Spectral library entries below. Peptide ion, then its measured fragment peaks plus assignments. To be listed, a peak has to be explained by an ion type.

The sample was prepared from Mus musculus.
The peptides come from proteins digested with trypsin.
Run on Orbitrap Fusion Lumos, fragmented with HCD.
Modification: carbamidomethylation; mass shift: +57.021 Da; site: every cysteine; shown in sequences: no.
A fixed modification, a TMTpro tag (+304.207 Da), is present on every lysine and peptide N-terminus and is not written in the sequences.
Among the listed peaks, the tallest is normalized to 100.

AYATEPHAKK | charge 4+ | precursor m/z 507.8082
102.055 15 immonium E
110.071 13 immonium H
136.076 10 immonium Y
207.124 12 int. PH-CO
209.104 4 int. HA
235.119 29 int. PH
305.215 14 whole tag
348.257 5 a1
364.578 38 y4+++
376.252 32 b1
396.929 20 y5+++
442.315 32 y2++
451.321 23 y1
477.834 100 y3++
504.347 8 int. AK
511.321 5 a2
537.780 7 b7++
539.316 45 b2
546.364 36 y4++
594.890 59 y5++
610.353 47 b3
650.406 5 y6-H2O++
683.410 6 a4
693.391 25 b4-H2O
709.936 4 y7++
710.437 4 y7++ iso1
711.401 31 b4
745.454 3 y8++
812.450 10 a5
822.434 11 b5-H2O
826.987 5 y9++
840.444 52 b5
Probability: 99%

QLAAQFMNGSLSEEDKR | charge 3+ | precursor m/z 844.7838
101.071 20 immonium Q
120.081 50 immonium F
175.118 42 y1
304.214 71 y2++
305.214 80 whole tag
405.281 24 a1
433.272 97 b1
546.357 68 b2
607.424 98 y2
617.394 78 b3
688.433 50 b4
816.488 100 b5
839.107 29 parent-NH3+++
858.935 23 y12++
963.550 45 b6
1050.536 37 y16++
1180.652 33 y7
1324.697 39 y9
1551.762 25 y11-H2O
1716.851 29 y12
Probability: 99%

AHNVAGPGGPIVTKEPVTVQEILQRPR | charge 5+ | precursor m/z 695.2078
110.071 7 immonium H
155.082 3 int. GP
175.119 2 y1
183.149 4 int. PI-CO
211.144 3 int. PI
212.103 4 int. GPG
257.159 32 b2++
269.125 2 int. GPGG
272.172 5 y2
305.176 2 b3-H2O++
305.215 3 whole tag
314.181 100 b3++
348.257 2 a1
363.715 27 b4++
376.252 16 b1
391.753 3 y6++
399.233 8 b5++
422.240 3 int. PGGPI
427.744 6 b6++
485.317 4 a2
504.782 2 b8++
513.311 22 b2
521.308 2 int. PGGPIV
533.292 3 b9++
534.359 2 int. TK
599.357 2 a3
620.362 2 y10++
627.354 9 b3
663.402 4 int. TKE
666.400 2 y14+++
698.429 2 a4
700.082 5 y15+++
718.424 14 y12++
726.423 5 b4
733.105 6 y16+++
762.469 2 int. VTKE
782.502 2 y6
782.946 4 y13++
797.462 5 b5
803.151 10 y18+++
822.158 7 y19+++
841.165 8 y20+++
854.483 5 b6
873.517 11 y21+++
873.851 21 y21+++ iso1
892.523 15 y22+++
916.203 10 y23+++
999.093 2 y14++
1021.598 2 y8-H2O
1022.583 3 y8-NH3
1039.600 2 y8
1041.106 2 y15-NH3++
1041.608 3 y15-NH3++ iso1
1049.621 7 y15++
1090.644 2 y16-NH3++
1099.154 4 y16++
1195.701 2 y18-NH3++
1204.222 4 y18++
1222.698 2 y10-NH3
1223.703 3 y10-NH3 iso1
1239.719 2 y10
1418.814 3 y12-NH3
1435.842 3 y12
Probability: 99%

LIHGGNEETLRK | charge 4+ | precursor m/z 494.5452
110.071 100 immonium H
195.088 6 int. HG
223.155 2 int. IH-CO
251.150 3 int. IH
305.215 20 whole tag
334.725 15 b3++
363.236 10 b4++
390.304 18 a1
391.746 3 b5++
411.280 7 y4++
418.299 86 b1
448.768 7 b6++
451.321 11 y1
475.801 5 y5++
482.266 20 y10+++
490.290 3 parent-NH3++++
503.388 11 a2
513.288 7 b7++
531.383 94 b2
540.322 3 y6++
577.811 4 b8++
590.396 6 y2-NH3
597.346 3 y7++
619.326 3 b9-H2O++
625.856 16 y8++
654.366 96 y9++
668.440 3 b3
703.481 3 y3-NH3
722.896 22 y10++
779.442 5 y11++
804.526 2 y4-NH3
Probability: 99%

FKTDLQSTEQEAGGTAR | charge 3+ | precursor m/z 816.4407
158.092 6 y1-NH3
175.119 38 y1
229.129 5 y2-NH3
246.156 8 y2
305.214 21 whole tag
330.178 4 y3-NH3
404.226 9 y4
424.288 12 a1
442.796 7 b2++
452.283 24 b1
461.247 18 y5
493.321 6 b3++
515.258 4 y6-NH3
532.284 49 y6
550.834 100 b4++
607.376 17 b5++
643.312 4 y7-H2O
661.327 18 y7
671.406 28 b6++
705.918 5 b7-H2O++
714.922 13 b7++
756.440 8 b8-H2O++
765.450 6 b8++
772.360 6 y8-NH3
789.387 38 y8
810.432 4 parent-H2O+++
810.769 16 parent-NH3+++
829.968 11 b9++
830.468 15 b9++ iso1
893.997 11 b10++
918.428 21 y9
958.516 8 b11++
959.016 15 b11++ iso1
998.516 7 y16++
999.025 11 y16++ iso1
1019.476 20 y10
1088.500 4 y11-H2O
1089.502 4 y11-H2O iso1
1100.666 4 b4
1106.509 42 y11
1217.539 9 y12-NH3
1234.572 19 y12
1329.638 4 y13-H2O
1347.651 50 y13
1462.678 8 y14
1463.682 12 y14 iso1
1563.733 15 y15
1564.725 17 y15 iso1
Probability: 99%

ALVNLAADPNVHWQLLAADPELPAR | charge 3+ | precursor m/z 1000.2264
110.071 19 immonium H
212.103 7 int. PN
305.213 9 whole tag
326.183 14 y3-NH3
343.209 7 y3
348.256 5 a1
376.252 15 b1
456.292 14 y4
489.336 14 b2
588.406 11 b3
682.389 100 y6
702.448 21 b4
760.438 7 b12++
815.527 10 b5
886.566 18 b6
957.605 8 b7
1052.572 10 y10
1072.636 28 b8
1165.661 8 y11
1293.720 9 y12
1382.794 7 b11
1479.791 11 y13
Probability: 90%